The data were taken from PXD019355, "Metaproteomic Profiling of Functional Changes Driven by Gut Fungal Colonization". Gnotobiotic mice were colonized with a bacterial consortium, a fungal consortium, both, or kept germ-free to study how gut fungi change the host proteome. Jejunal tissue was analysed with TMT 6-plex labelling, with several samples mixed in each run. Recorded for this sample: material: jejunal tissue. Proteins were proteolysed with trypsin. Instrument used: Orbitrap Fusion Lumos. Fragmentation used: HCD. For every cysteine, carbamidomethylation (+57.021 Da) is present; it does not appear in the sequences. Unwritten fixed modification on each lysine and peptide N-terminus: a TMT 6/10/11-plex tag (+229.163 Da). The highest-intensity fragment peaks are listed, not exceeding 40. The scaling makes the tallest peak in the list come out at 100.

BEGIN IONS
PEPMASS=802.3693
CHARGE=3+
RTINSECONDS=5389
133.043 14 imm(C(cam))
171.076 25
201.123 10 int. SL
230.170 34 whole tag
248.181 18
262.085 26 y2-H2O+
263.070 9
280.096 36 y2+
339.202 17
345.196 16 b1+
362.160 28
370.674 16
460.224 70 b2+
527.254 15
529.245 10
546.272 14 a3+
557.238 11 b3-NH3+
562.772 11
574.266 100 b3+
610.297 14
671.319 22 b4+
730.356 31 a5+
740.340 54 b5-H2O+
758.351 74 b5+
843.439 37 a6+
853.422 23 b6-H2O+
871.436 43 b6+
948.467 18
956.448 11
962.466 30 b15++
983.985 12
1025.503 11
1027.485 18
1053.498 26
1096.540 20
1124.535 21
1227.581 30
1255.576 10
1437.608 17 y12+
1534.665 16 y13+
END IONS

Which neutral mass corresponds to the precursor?
The expression (m/z − 1.00728) × 3 evaluates to 2404.086 Da.

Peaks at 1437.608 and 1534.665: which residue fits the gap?
Difference 97.057, in line with proline (P) (residue mass 97.053).

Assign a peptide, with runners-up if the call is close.
DDNPSLPPFERPEAEAMCT - firm

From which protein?
Albumin (Alb, P07724), residues 131 to 149.

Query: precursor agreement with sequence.
The theoretical m/z is 802.3699, which gives an error of -0.7 ppm.

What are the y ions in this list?
y2, y12 and y13.